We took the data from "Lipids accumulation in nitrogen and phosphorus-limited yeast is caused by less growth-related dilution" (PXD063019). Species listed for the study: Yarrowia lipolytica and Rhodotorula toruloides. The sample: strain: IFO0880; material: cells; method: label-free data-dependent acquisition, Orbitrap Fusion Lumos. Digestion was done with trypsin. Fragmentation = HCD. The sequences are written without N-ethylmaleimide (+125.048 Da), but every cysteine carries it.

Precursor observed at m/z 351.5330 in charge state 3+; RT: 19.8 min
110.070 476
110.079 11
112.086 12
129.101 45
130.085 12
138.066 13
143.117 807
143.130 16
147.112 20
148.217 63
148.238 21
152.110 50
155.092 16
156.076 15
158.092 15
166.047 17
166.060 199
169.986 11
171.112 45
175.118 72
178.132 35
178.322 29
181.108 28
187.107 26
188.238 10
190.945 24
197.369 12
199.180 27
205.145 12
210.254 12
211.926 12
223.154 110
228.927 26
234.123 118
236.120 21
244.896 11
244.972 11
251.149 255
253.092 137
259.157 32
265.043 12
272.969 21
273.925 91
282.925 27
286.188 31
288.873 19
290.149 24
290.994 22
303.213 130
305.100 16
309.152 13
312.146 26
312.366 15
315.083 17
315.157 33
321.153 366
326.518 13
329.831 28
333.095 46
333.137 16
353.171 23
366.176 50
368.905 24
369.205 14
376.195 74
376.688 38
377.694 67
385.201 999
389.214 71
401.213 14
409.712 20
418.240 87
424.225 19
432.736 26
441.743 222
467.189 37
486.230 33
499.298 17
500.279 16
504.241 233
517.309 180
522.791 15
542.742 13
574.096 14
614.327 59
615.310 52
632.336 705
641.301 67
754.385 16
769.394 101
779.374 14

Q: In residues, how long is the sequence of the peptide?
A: 9 residues.

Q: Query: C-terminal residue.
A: That is lysine (K).

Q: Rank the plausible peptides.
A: GIIHDVDRK (0.99)

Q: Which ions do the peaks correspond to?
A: 147.112 y1; 303.213 y2; 152.110 y2++; 418.240 y3; 517.309 y4; 259.157 y4++; 632.336 y5; 769.394 y6; 385.201 y6++; 441.743 y7++; 171.112 b2; 129.101 y1-H2O; 130.085 y1-NH3; 286.188 y2-NH3; 401.213 y3-NH3; 499.298 y4-H2O; 500.279 y4-NH3; 614.327 y5-H2O; 615.310 y5-NH3; 376.195 y6-H2O++; 376.688 y6-NH3++; 432.736 y7-H2O++; 143.117 a2; 223.154 internal IH-CO; 251.149 internal IH; 253.092 internal HD; 366.176 internal IHD; 467.189 internal HDVD; 486.230 internal DVDR; 110.070 immonium H; 112.086 immonium R-NH3